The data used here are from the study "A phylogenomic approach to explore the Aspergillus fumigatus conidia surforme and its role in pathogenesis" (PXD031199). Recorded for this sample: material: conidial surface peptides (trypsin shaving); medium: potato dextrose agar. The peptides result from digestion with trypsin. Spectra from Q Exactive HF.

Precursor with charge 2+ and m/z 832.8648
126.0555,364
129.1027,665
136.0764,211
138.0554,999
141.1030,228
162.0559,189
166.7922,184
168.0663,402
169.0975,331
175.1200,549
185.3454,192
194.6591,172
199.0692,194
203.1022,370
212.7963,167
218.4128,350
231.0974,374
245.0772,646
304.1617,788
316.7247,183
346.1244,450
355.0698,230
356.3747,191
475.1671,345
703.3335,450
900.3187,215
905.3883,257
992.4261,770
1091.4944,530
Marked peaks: 175.1200 y_1; 304.1617 y_2; 703.3335 y_6; 905.3883 y_8; 992.4261 y_9; 1091.4944 y_10; 231.0974 b_2; 346.1244 b_3; 475.1671 b_4; 203.1022 a_2; 245.0772 int. ED
Candidate sequences:
1. TEDEVVSSDLNGDER: 99%
PTMs: none; Molecular formula: C65H105N19O32; Calculated monoisotopic mass: 1663.7173 Da; Precursor mass error: -1.4 ppm; Explained intensity: 50%; Bonds covered: 9 of 14; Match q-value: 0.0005; Neutral mass: 1663.715 Da; Peptide ends: one end was not made by the enzyme